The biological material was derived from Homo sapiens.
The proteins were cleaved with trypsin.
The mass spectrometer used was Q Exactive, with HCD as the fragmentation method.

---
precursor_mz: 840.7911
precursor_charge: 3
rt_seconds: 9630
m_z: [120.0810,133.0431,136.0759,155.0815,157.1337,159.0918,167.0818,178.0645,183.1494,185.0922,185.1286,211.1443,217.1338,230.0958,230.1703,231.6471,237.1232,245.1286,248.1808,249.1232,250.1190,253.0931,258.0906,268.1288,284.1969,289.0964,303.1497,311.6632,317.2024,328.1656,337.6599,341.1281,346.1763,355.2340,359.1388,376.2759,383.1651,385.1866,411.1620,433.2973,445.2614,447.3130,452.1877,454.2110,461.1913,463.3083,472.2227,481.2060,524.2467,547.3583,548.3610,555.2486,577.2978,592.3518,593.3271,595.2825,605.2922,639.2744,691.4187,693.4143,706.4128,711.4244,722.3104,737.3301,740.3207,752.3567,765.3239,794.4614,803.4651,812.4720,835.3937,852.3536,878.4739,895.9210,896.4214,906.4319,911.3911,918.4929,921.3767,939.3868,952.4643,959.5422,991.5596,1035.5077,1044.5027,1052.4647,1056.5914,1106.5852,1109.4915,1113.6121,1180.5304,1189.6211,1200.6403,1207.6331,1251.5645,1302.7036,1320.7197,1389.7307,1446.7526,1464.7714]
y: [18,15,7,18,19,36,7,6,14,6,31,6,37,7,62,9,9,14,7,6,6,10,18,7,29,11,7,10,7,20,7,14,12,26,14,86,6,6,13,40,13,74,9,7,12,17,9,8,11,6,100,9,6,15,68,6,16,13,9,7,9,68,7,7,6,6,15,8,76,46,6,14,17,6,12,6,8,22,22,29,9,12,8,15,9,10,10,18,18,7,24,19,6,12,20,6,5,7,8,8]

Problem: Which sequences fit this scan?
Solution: ALVAIGTHDLDTLSGPFTYTAK(tmt), probability 0.99

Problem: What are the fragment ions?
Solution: F immonium (120.0810) | Y immonium (136.0759) | a2 (157.1337) | b2 (185.1286) | cleaved tag (230.1703) | b3 (284.1969) | internal-PFT-H2O (328.1656) | internal-PFT (346.1763) | b4 (355.2340) | y1 (376.2759) | internal-GTHD (411.1620) | y2 (447.3130) | internal-HDLD (481.2060) | y3 (548.3610) | y4-H2O (693.4143) | y4 (711.4244) | y5-H2O (794.4614) | y5 (812.4720) | b9 (878.4739) | y6 (959.5422) | b10 (991.5596) | y7 (1056.5914) | b11 (1106.5852) | y8 (1113.6121) | b12-H2O (1189.6211) | y9 (1200.6403) | b12 (1207.6331) | b13-H2O (1302.7036) | b13 (1320.7197) | b14-H2O (1389.7307) | b15-H2O (1446.7526) | b15 (1464.7714)

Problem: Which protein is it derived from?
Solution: Phenylalanine--tRNA ligase beta subunit (FARSB, Q9NSD9), residues 155 to 176.